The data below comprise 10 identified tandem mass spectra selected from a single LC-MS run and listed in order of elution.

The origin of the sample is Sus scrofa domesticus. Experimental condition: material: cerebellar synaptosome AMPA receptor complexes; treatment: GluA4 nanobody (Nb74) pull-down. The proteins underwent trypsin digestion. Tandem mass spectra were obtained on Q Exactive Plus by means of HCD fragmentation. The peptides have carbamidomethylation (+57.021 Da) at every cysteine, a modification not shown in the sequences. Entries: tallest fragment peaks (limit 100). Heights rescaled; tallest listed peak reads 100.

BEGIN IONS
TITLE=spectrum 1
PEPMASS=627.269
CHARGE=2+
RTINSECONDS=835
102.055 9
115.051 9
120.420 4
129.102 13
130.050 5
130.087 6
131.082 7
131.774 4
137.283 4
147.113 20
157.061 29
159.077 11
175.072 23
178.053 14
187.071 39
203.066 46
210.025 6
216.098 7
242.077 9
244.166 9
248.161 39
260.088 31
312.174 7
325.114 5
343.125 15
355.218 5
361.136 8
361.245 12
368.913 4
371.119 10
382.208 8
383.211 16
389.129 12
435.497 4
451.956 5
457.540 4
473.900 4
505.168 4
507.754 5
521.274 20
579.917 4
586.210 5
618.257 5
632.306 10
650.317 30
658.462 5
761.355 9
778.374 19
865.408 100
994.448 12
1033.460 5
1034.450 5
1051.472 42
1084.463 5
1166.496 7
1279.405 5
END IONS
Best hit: SDGESQECITK (very high, 99%)
Elemental formula: C48H80N14O23S
Observed mass: 1252.523 Da
Ion assignments:
102.06 imm. E
129.10 y1-H2O
130.09 y1-NH3
147.11 y1
159.08 int(GE-CO)
175.07 a2
187.07 int(GE)
203.07 b2
216.10 int(SQ)
242.08 b3-H2O
248.16 y2
260.09 b3
361.14 a4
361.25 y3
371.12 b4-H2O
389.13 b4
505.17 int(SQEC)
521.27 y4
586.21 b6-H2O
632.31 y5-H2O
650.32 y5
761.36 y6-NH3
778.37 y6
865.41 y7
994.45 y8
1033.46 y9-H2O
1034.45 y9-NH3
1051.47 y9
1166.50 y10

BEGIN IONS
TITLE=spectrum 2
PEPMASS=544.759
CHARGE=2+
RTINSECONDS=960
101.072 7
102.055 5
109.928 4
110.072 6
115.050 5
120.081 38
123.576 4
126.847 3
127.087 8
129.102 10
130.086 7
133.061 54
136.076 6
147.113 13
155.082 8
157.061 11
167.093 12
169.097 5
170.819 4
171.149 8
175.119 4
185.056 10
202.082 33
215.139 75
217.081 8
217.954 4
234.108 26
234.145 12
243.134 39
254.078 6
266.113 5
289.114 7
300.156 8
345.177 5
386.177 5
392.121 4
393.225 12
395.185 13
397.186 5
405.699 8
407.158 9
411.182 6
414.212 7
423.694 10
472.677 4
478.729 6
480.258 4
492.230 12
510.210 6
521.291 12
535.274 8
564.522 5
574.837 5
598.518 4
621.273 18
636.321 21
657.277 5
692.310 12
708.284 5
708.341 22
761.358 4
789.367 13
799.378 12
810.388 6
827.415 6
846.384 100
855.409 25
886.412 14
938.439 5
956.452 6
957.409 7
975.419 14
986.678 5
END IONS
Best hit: LEGPAEEESK (very high, 99%)
Elemental formula: C45H73N11O20
Observed mass: 1087.503 Da
Ion assignments:
102.06 imm. E
127.09 int(GP-CO)
129.10 y1-H2O
130.09 y1-NH3
147.11 y1
155.08 int(GP)
169.10 int(PA)
215.14 a2
217.08 int(ES)
234.15 y2
243.13 b2
300.16 b3
345.18 y3-H2O
386.18 y7-H2O++
395.19 y7++
423.69 y8++
492.23 y4
621.27 y5
692.31 y6
789.37 y7
846.38 y8
957.41 y9-H2O
975.42 y9

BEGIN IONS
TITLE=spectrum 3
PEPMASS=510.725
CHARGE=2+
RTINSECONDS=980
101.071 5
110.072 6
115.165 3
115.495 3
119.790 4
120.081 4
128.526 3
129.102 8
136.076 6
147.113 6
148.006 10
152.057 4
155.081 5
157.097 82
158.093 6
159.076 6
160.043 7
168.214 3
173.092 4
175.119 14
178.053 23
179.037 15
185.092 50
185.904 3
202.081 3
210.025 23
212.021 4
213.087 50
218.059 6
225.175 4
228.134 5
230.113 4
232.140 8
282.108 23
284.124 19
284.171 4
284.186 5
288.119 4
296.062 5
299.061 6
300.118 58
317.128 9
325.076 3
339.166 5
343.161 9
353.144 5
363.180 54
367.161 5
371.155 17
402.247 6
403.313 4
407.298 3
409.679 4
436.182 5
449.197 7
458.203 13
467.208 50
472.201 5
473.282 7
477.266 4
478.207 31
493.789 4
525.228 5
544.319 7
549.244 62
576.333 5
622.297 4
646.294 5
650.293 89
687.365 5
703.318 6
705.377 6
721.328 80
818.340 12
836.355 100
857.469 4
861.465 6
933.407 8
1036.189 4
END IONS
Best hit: SPDATADMGR (very high, 99%)
Elemental formula: C39H65N13O17S
Observed mass: 1019.435 Da
Ion assignments:
155.08 int(AT-H2O)
157.10 a2
158.09 y1-NH3
173.09 int(AT)
175.12 y1
185.09 b2
213.09 int(PD)
232.14 y2
282.11 b3-H2O
284.12 int(PDA)
288.12 int(DAT)
300.12 b3
343.16 a4
353.14 b4-H2O
363.18 y3
371.16 b4
409.68 y8-H2O++
458.20 y9-H2O++
467.21 y9++
472.20 b5
478.21 y4
525.23 b6-H2O
549.24 y5
650.29 y6
703.32 y7-H2O
721.33 y7
818.34 y8-H2O
836.36 y8
933.41 y9

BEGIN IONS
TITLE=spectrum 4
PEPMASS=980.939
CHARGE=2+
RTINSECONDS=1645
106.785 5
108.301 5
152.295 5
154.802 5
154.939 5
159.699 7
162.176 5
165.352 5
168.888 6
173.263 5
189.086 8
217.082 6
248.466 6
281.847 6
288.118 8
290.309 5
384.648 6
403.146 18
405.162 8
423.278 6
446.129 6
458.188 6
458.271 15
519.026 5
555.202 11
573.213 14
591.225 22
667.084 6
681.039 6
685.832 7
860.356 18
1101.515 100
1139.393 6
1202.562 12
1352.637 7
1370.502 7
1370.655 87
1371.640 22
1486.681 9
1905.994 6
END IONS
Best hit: TSTDADPATPTSNEDSPVR (high, 90%)
Elemental formula: C78H125N23O36
Observed mass: 1959.863 Da
Ion assignments:
189.09 b2
217.08 int(TD)
288.12 int(TDA)
403.15 int(TDAD)
405.16 b4
458.19 b5-H2O
458.27 y4
573.21 b6-H2O
591.23 b6
685.83 y13++
860.36 b9
1101.52 y10
1202.56 y11
1352.64 y13-H2O
1370.66 y13

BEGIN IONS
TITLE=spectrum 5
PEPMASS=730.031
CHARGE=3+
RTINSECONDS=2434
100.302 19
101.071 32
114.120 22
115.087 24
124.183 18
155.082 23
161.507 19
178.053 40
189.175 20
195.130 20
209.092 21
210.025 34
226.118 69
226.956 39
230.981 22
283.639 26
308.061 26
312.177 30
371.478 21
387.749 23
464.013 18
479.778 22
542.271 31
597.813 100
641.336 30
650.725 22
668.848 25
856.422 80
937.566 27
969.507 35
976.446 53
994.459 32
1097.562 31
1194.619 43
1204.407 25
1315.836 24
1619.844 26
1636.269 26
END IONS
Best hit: QPGPQSQEAAPQLSQVTEHR (high, 90%)
Elemental formula: C91H146N30O33
Observed mass: 2187.071 Da
Ion assignments:
101.07 a1
155.08 int(PG)
209.09 b2-NH3
226.12 b2
312.18 y2
542.27 y4
597.81 y10++
641.34 y5
668.85 y12++
856.42 y7
969.51 y8
976.45 b10-H2O
994.46 b10
1097.56 y9
1194.62 y10

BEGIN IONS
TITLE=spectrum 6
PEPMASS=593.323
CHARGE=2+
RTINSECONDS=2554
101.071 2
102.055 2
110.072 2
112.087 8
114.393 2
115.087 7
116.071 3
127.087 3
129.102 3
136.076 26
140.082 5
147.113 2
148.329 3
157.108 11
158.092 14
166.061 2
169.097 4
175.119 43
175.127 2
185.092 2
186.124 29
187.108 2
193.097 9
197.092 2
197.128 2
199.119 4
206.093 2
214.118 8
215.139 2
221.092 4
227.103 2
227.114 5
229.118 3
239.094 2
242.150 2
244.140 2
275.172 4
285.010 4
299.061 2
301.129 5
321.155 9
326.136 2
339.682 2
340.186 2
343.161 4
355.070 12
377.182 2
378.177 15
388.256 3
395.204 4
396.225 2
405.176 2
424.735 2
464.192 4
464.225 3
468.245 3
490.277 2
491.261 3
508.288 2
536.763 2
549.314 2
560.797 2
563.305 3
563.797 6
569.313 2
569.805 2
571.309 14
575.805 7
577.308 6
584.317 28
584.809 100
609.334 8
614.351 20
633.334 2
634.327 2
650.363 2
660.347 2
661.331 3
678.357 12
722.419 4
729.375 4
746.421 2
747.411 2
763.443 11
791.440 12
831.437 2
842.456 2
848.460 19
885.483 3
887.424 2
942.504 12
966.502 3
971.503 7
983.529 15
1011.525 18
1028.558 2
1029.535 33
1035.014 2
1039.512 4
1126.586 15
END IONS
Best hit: RSGYITIGYR (very high, 99%)
Elemental formula: C53H84N16O15
Observed mass: 1184.631 Da
Ion assignments:
112.09 imm. R-NH3
136.08 imm. Y
157.11 y1-H2O
158.09 y1-NH3
175.12 y1
193.10 int(GY-CO)
197.13 int(IT-H2O)
215.14 int(IT)
221.09 int(GY)
227.11 b2-NH3
244.14 b2
321.16 y2-NH3
339.68 b6++
378.18 y3-NH3
395.20 y3
396.23 b7++
424.74 b8++
464.23 b4
490.28 y4-H2O
491.26 y4-NH3
508.29 y4
549.31 a5
577.31 b5
584.32 precursor-H2O++
584.81 precursor-NH3++
609.33 y5
650.36 a6
660.35 b6-H2O
661.33 b6-NH3
678.36 b6
722.42 y6
763.44 a7
791.44 b7
831.44 b8-NH3
848.46 b8
885.48 y7
942.50 y8
983.53 a9
1011.53 b9
1029.54 y9

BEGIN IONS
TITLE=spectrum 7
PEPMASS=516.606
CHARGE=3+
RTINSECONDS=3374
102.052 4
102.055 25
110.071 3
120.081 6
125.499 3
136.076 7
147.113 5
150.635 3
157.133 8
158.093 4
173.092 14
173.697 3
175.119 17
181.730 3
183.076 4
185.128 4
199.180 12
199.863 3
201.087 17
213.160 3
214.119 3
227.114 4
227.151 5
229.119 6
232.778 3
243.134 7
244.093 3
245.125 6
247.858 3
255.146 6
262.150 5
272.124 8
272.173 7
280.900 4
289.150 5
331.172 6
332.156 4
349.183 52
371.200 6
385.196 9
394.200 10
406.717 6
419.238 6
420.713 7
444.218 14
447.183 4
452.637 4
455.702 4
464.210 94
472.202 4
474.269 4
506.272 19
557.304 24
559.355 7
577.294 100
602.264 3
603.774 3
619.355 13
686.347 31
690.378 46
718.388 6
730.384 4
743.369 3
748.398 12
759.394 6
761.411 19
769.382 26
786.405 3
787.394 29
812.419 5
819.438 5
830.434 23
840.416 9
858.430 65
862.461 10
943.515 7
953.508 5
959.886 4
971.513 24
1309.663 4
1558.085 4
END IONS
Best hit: SRAELETALLDSSR (very high, 99%)
Elemental formula: C63H110N20O25
Observed mass: 1546.796 Da
Ion assignments:
102.06 imm. E
157.13 int(AL-CO)
158.09 b3++
173.09 int(TA)
175.12 y1
183.08 int(AE-H2O)
185.13 int(AL)
201.09 int(AE)
227.11 b2-NH3
229.12 int(LD)
243.13 int(EL)
245.13 y2-NH3
262.15 y2
289.15 y5++
331.17 y3-H2O
332.16 y3-NH3
349.18 y3
385.20 b7-H2O++
394.20 b7++
420.71 b8-H2O++
444.22 b4
447.18 y4-NH3
464.21 y4
557.30 b5
577.29 y5
686.35 b6
690.38 y6
759.39 a7
761.41 y7
769.38 b7-H2O
787.39 b7
830.43 a8
840.42 b8-H2O
858.43 b8
862.46 y8
943.52 a9
953.51 b9-H2O
971.51 b9

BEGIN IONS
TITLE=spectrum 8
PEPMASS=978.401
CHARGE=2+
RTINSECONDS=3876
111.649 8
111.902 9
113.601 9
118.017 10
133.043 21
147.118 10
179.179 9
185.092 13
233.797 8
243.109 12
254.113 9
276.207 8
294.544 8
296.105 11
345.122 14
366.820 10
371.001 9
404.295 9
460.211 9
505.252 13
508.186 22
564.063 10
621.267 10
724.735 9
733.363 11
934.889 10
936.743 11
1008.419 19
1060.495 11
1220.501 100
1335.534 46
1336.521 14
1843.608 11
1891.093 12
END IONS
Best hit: SPCYIDPDCDLDVACR (very high, 99%)
Elemental formula: C79H122N22O30S3
Observed mass: 1954.787 Da
Ion assignments:
133.04 imm. C(cam)
185.09 b2
345.12 b3
505.25 y4
508.19 b4
621.27 b5
733.36 y6
934.89 y15++
1008.42 y8
1220.50 y10
1335.53 y11
1336.52 b11

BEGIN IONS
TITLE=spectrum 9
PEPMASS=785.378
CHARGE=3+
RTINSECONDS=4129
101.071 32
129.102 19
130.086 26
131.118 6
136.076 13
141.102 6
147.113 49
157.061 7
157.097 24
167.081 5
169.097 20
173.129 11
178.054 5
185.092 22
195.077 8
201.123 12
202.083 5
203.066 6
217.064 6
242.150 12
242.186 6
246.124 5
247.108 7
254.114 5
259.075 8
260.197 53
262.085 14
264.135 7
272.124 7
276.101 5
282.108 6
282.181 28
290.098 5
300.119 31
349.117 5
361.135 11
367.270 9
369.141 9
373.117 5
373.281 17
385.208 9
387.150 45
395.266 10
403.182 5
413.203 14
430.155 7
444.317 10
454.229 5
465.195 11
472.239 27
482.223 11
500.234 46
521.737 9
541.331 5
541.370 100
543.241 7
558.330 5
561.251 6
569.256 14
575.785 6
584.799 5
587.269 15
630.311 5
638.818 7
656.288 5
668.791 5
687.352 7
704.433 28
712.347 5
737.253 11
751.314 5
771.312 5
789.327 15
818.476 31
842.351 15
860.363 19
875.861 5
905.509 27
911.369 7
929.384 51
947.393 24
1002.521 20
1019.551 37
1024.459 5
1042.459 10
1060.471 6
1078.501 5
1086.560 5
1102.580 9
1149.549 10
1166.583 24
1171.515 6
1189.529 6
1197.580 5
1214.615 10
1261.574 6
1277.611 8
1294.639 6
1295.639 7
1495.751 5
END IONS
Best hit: SPSDISSDASLQM[Oxidation]NSNYPALLK (very high, 99%)
Elemental formula: C99H160N26O38S
Protein's organism: Sus scrofa
Observed mass: 2353.112 Da
Ion assignments:
101.07 imm. Q
129.10 y1-H2O
130.09 y1-NH3
136.08 imm. Y
141.10 int(PA-CO)
147.11 y1
157.10 a2
167.08 b2-H2O
169.10 int(PA)
173.13 int(IS-CO)
185.09 b2
201.12 int(IS)
202.08 int(NS)
203.07 int(SD)
242.15 int(LQ)
242.19 y2-H2O
254.11 b3-H2O
260.20 y2
262.09 int(M[Oxidation]N)
272.12 b3
276.10 int(QM[Oxidation])
282.11 int(PSD-H2O)
282.18 int(PAL)
290.10 int(SSD)
300.12 int(PSD)
349.12 int(M[Oxidation]NS)
361.14 int(SSDA)
369.14 b4-H2O
373.28 y3
387.15 b4
395.27 int(PALL)
403.18 int(SDIS)
413.20 int(PSDI)
444.32 y4
472.24 a5
482.22 b5-H2O
500.23 b5
541.37 y5
569.26 b6-H2O
587.27 b6
638.82 y11-H2O++
656.29 b7-H2O
704.43 y6
771.31 b8-H2O
789.33 b8
818.48 y7
842.35 b9-H2O
860.36 b9
905.51 y8
929.38 b10-H2O
947.39 b10
1002.52 y9-NH3
1019.55 y9
1042.46 b11-H2O
1060.47 b11
1166.58 y10
1171.52 b12-NH3
1277.61 y11-NH3
1294.64 y11
1295.64 y11 isotope

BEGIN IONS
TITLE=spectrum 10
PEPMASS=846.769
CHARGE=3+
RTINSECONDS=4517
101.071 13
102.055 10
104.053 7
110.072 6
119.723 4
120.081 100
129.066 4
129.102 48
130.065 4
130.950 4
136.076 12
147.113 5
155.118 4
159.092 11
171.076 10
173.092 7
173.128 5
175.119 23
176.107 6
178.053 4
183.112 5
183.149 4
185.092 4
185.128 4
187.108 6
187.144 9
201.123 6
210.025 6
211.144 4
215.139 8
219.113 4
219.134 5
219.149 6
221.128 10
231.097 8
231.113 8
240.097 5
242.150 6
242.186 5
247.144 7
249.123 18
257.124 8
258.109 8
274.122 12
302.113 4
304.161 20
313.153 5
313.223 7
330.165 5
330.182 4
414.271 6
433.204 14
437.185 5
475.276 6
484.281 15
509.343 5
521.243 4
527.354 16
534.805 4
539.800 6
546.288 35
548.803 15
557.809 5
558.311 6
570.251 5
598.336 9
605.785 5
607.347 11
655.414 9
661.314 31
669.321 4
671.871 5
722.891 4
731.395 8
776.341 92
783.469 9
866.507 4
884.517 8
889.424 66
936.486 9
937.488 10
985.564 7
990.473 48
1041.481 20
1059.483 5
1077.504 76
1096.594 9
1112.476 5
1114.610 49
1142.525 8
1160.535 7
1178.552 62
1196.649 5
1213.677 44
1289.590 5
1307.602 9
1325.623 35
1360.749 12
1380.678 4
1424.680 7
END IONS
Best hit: KIATIQQTTEVFTSTLDDLEER (very high, 99%)
Elemental formula: C109H180N28O41
Observed mass: 2537.285 Da
Ion assignments:
101.07 imm. Q
102.06 imm. E
120.08 imm. F
173.09 int(AT)
175.12 y1
185.13 int(IA)
187.14 int(TI-CO)
215.14 int(TI)
219.15 int(VF-CO)
221.13 int(FT-CO)
231.10 int(TE)
231.11 int(FT-H2O)
242.15 int(IQ)
242.19 b2
247.14 int(VF)
249.12 int(FT)
257.12 int(QQ)
304.16 y2
313.22 b3
330.17 int(TEV)
414.27 b4
433.20 y3
484.28 b9-H2O++
509.34 b5-H2O
527.35 b5
546.29 y4
548.80 b10-H2O++
557.81 b10++
558.31 b10++ isotope
598.34 b11-H2O++
607.35 b11++
655.41 b6
661.31 y5
671.87 b12-H2O++
722.89 b13-NH3++
731.40 b13++
776.34 y6
783.47 b7
866.51 b8-H2O
884.52 b8
889.42 y7
985.56 b9
990.47 y8
1077.50 y9
1096.59 b10-H2O
1114.61 b10
1160.54 y10-H2O
1178.55 y10
1196.65 b11-NH3
1213.68 b11
1307.60 y11-H2O
1325.62 y11
1360.75 b12
1424.68 y12